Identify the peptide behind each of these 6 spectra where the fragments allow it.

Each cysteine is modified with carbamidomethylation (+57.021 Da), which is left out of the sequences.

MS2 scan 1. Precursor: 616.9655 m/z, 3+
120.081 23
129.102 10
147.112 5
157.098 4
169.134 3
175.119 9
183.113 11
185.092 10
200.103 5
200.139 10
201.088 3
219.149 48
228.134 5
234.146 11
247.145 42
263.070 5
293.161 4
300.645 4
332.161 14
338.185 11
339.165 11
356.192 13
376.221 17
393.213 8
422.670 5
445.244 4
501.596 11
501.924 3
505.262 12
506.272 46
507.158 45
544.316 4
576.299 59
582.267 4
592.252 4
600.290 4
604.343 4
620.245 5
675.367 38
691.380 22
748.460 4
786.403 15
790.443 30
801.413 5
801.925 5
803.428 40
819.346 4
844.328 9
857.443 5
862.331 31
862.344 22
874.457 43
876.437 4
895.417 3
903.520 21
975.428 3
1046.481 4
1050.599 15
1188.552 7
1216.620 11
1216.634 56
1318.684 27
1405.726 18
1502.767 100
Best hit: QVQPM[Oxidation]M[Oxidation]DLAQVAEAASK
Match confidence: 99%
Modified residues: oxidation on M5 and oxidation on M6; Backbone bonds with an ion: 12 of 16; Species: Trichoplusia ni
Peak identities: {"y1": 147.112, "y2": 234.146, "y4": 376.221, "y5": 505.262, "y6": 576.299, "y7": 675.367, "y7^2": 338.185, "y8": 803.428, "y9": 874.457, "b2": 228.134, "b3": 356.192, "b5": 600.290, "b7": 862.344, "b8": 975.428, "b9": 1046.481, "y1-H2O": 129.102, "y8-NH3": 786.403, "y8-H2O^2": 393.213, "y9-NH3": 857.443, "b3-NH3": 339.165, "b5-H2O": 582.267, "b7-H2O": 844.328, "a2": 200.139, "int. PM[Oxidation]M[Oxidation]D": 507.158, "int. PM[Oxidation]M[Oxidation]DL": 620.245}

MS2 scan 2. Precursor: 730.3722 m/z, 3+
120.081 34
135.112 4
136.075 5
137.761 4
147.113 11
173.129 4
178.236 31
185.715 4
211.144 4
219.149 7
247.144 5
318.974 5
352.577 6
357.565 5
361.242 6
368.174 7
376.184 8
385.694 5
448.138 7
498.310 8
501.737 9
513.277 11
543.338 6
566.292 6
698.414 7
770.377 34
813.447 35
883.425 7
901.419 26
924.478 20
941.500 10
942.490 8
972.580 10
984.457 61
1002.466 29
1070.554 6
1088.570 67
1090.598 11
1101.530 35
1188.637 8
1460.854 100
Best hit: QRLDQEMTVFQDSLHTLK
Match confidence: 98%
Modified residues: none; Backbone bonds with an ion: 11 of 17; Species: Trichoplusia ni
Peak identities: {"y1": 147.113, "y3": 361.242, "y4": 498.310, "y6": 698.414, "y7": 813.447, "y8": 941.500, "y9": 1088.570, "b4": 513.277, "b6": 770.377, "b6^2": 385.694, "b7": 901.419, "b8": 1002.466, "b8^2": 501.737, "b9": 1101.530, "y8-NH3": 924.478, "y9-H2O": 1070.554, "b8-H2O": 984.457, "int. VF-CO": 219.149, "int. VF": 247.144, "immonium F": 120.081}

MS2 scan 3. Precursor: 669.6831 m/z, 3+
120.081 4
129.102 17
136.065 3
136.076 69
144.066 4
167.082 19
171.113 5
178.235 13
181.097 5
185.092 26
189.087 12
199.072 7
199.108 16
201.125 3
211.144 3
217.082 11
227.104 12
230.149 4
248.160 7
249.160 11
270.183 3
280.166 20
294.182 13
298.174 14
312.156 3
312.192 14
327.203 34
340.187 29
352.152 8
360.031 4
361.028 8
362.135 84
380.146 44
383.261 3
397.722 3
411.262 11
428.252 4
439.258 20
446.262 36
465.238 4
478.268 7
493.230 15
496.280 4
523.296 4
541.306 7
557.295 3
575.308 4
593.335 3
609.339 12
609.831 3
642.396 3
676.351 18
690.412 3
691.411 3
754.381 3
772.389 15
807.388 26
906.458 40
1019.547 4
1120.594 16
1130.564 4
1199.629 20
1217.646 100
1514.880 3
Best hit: DTYIPSIPTIVMTEPTKT
Match confidence: 99%
Modified residues: none; Backbone bonds with an ion: 12 of 17; Species: Trichoplusia ni
Peak identities: {"y2": 248.160, "y4": 446.262, "y5": 575.308, "y6": 676.351, "y7": 807.388, "y8": 906.458, "y9": 1019.547, "y10": 1120.594, "y11": 1217.646, "b2": 217.082, "b3": 380.146, "b4": 493.230, "y2-H2O": 230.149, "y4-H2O": 428.252, "y5-H2O": 557.295, "y11-H2O": 1199.629, "b2-H2O": 199.072, "b3-H2O": 362.135, "b7-H2O": 772.389, "a2": 189.087, "a3": 352.152, "a4": 465.238, "int. PS-H2O": 167.082, "int. PT-CO": 171.113, "int. PT-H2O": 181.097, "int. PS": 185.092, "int. PT": 199.108, "int. SI": 201.125, "int. IP": 211.144, "int. EP": 227.104, "int. IPS-H2O": 280.166, "int. IPT-H2O": 294.182, "int. IPS": 298.174, "int. IPT": 312.192, "int. PTK": 327.203, "int. IPSI": 411.262, "int. PSIPT": 496.280, "immonium Y": 136.076}

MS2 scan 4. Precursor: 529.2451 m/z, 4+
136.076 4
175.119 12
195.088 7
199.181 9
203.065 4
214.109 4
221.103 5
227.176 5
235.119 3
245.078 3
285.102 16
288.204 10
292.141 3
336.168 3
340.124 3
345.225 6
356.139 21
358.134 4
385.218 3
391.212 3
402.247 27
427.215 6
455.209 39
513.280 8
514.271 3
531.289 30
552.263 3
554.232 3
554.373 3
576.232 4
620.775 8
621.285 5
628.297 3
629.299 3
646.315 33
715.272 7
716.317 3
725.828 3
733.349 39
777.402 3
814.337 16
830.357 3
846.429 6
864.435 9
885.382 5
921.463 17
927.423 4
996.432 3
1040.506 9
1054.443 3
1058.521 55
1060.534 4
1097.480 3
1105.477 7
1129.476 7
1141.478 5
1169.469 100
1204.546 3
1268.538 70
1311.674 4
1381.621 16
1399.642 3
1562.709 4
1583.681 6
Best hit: M[Oxidation]HAVPYDSHDVLSDENLR
Match confidence: 99%
Modified residues: oxidation on M1; Backbone bonds with an ion: 15 of 17
Peak identities: {"y1": 175.119, "y2": 288.204, "y3": 402.247, "y4": 531.289, "y5": 646.315, "y6": 733.349, "y7": 846.429, "y9": 1060.534, "y12": 1399.642, "y13": 1562.709, "b2": 285.102, "b3": 356.139, "b4": 455.209, "b5": 552.263, "b7": 830.357, "b9": 1054.443, "b10": 1169.469, "b11": 1268.538, "b12": 1381.621, "b14": 1583.681, "y3-NH3": 385.218, "y4-H2O": 513.280, "y6-NH3": 716.317, "b2-CH4SO": 221.103, "b3-CH4SO": 292.141, "b4-CH4SO": 391.212, "b10-CH4SO": 1105.477, "b10-H2O^2": 576.232, "b11-CH4SO": 1204.546, "b13-H2O^2": 725.828, "a4": 427.215, "a10": 1141.478, "int. DS": 203.065, "int. DE": 245.078, "int. DSH": 340.124, "int. PYDSHD": 715.272, "immonium Y": 136.076}

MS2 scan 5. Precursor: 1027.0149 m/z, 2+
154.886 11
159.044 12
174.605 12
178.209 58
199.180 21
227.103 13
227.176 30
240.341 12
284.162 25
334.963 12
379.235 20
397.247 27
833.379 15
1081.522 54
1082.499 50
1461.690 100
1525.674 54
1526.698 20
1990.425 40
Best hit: LISTLPEAM[Oxidation]PDLMTEFTK
Match confidence: 60%
Peak identities: {"y9": 1081.522, "y13": 1525.674, "b2": 227.176, "y13-CH4SO": 1461.690, "b4-H2O": 397.247, "a2": 199.180}

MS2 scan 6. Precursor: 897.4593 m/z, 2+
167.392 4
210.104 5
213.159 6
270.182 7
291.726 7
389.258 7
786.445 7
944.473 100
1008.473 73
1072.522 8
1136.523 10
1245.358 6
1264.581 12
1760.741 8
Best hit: LVGFLQQPGPNSPHM[Oxidation]R
Match confidence: 90%
Modified residues: oxidation on M15; Backbone bonds with an ion: 5 of 15; Species: Trichoplusia ni
Peak identities: {"y9": 1008.473, "y10": 1136.523, "y11": 1264.581, "b2": 213.159, "b3": 270.182, "b7": 786.445, "y9-CH4SO": 944.473, "y10-CH4SO": 1072.522}

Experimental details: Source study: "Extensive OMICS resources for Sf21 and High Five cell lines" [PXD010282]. The study's record names Spodoptera frugiperda and Trichoplusia ni. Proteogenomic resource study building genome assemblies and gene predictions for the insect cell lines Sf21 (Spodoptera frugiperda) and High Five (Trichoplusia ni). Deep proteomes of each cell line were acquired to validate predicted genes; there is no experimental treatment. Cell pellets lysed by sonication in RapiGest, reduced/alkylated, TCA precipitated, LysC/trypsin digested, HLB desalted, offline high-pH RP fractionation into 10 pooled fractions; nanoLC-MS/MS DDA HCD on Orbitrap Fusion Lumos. Enzyme: trypsin. Peaks come from MaxQuant's processed lists, in which most multiply charged fragments are given as 1+.